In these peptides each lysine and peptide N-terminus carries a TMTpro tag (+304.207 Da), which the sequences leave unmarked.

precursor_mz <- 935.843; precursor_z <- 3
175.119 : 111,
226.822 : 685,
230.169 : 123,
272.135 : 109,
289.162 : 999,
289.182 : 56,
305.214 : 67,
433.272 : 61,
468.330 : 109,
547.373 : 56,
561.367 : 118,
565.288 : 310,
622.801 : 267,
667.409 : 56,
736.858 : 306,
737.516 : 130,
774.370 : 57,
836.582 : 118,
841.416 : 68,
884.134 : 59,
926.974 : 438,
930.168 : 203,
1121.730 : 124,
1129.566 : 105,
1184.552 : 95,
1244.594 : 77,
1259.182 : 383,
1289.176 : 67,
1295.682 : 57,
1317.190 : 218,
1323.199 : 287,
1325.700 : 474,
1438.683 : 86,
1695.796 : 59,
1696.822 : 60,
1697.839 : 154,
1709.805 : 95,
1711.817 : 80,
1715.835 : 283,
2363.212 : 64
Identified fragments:
  175.12 y(1)
  272.14 y(2)-NH3
  289.16 y(2)
  305.21 tag ion
  468.33 b(3)²⁺
  561.37 b(4)²⁺
  565.29 y(9)²⁺
  622.80 y(10)²⁺
  667.41 b(6)²⁺
  736.86 y(12)²⁺
  737.52 b(1)
  774.37 y(6)
  836.58 b(2)
  930.17 precursor-NH3³⁺
  1121.73 b(4)
  1129.57 y(9)
  1244.59 y(10)
  1259.18 b(16)²⁺
Interpretation: KVVWPDLDDAQRQELDNR
Confidence: 99%
Close rivals: none found
PTMs: only the fixed ones; Share of listed intensity explained: 50%; Bonds covered: 10 of 17; Observed mass: 2804.507 Da; Order taken from the database: P5-D6, L7-D8, A10-R12, Q13-D16

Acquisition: Enzyme used for proteolysis: trypsin. Note that the instrument was Orbitrap Fusion Lumos.